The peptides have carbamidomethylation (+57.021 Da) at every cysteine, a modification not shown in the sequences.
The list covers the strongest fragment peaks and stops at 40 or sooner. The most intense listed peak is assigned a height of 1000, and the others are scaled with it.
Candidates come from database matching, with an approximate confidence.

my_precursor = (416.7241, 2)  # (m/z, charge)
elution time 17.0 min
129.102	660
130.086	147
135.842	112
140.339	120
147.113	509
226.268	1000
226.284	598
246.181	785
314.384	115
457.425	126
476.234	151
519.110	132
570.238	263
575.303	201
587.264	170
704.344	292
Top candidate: KEVDDVK - secure
Modified residues: none; Calculated monoisotopic mass: 831.4338 Da; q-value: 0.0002; Protein match: Coatomer subunit alpha (CHLRE_13g565850v5, A0A2K3CZA0); Position in protein: 1068-1074; Observed mass: 831.434 Da
Ion assignments: y1+ +K at 147.113; y2+ +V at 246.181; y4+ +DD at 476.234; y5+ +V at 575.303; y6+ +E at 704.344; b5+ at 587.264; y1-H2O+ at 129.102; y1-NH3+ at 130.086; b5-NH3+ at 570.238

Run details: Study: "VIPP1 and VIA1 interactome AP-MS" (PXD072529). Species in the dataset: Synechocystis sp. PCC 6803 and Chlamydomonas reinhardtii. Conditions of this sample: extract: co-immunoprecipitation eluate, in-gel trypsin digest. The proteins underwent trypsin digestion. Fragmentation was carried out by HCD.